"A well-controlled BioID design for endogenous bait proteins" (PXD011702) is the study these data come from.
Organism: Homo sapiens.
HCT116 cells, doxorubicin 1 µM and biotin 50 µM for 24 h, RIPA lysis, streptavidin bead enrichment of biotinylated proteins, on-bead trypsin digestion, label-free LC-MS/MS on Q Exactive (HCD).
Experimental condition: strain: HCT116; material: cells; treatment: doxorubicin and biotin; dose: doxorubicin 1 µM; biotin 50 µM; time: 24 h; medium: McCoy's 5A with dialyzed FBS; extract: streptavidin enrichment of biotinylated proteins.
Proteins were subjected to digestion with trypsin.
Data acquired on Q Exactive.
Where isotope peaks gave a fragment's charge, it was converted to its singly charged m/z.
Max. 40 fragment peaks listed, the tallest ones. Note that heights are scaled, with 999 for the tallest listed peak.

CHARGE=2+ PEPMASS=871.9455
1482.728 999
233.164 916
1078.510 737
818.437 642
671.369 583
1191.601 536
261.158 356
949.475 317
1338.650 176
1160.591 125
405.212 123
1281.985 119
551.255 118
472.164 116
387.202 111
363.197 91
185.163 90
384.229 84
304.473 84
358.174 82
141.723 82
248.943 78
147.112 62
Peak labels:
y1: 147.112
y7: 671.369
y8: 818.437
y9: 949.475
y10: 1078.510
y11: 1191.601
y14: 1482.728
b2: 261.158
b4: 405.212
b4-H2O: 387.202
a2: 233.164
Call: FIGSFLEMFGPEGALK
Estimated probability: 0.99
Mods: none; Formula: C83H123N17O22S; Mass error: +0.9 ppm; Intensity explained: 81%; Bonds covered: 8 of 15; Stretches of unproven order: F1-I2, G3-S4, G10-L15